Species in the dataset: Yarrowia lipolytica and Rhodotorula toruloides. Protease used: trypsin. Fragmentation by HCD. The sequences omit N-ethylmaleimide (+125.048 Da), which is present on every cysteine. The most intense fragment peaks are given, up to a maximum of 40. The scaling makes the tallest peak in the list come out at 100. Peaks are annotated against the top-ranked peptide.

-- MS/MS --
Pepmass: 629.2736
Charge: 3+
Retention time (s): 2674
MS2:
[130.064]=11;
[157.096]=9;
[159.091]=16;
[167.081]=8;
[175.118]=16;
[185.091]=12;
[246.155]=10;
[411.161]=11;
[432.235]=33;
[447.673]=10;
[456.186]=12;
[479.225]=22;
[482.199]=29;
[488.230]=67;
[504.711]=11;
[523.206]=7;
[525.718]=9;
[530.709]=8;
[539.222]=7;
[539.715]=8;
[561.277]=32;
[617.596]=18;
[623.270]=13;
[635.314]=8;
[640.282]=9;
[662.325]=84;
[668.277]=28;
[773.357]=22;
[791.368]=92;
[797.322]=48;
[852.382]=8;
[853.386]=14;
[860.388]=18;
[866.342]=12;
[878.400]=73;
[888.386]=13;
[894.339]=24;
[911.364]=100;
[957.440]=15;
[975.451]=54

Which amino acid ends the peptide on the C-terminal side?
R (arginine).

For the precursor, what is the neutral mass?
Neutral mass = 3 × (m/z − 1.00728) = 1884.799 Da.

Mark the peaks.
157.096 int PS-CO; 159.091 imm. W; 167.081 int PS-H2O; 175.118 y1; 185.091 int PS; 246.155 y2; 411.161 b4; 432.235 y3; 447.673 b8-NH3++; 456.186 b8++; 479.225 y8-H2O++; 482.199 b5; 488.230 y8++; 504.711 b9++; 539.222 b10-H2O++; 539.715 b10-NH3++; 561.277 y4; 623.270 precursor-H2O+++; 640.282 a6; 662.325 y5; 668.277 b6; 773.357 y6-H2O; 791.368 y6; 797.322 b7; 860.388 y7-H2O; 878.400 y7; 894.339 b8-NH3; 911.364 b8; 957.440 y8-H2O; 975.451 y8

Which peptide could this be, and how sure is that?
* GTDHAWENPSETEWAR 99%

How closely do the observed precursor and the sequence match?
Referenced to the computed m/z of 629.2748, the error is -2.0 ppm.

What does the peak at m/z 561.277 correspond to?
Assignment for m/z 561.277: y4, i.e. the last 4 residues (EWAR), charge 1+.

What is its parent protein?
RHTO0S06e01772g1_1 (RHTO0S_06e01772g, A0A061B353, Rhodotorula toruloides), residues 131 to 146; number of other genes with the same peptide: 1.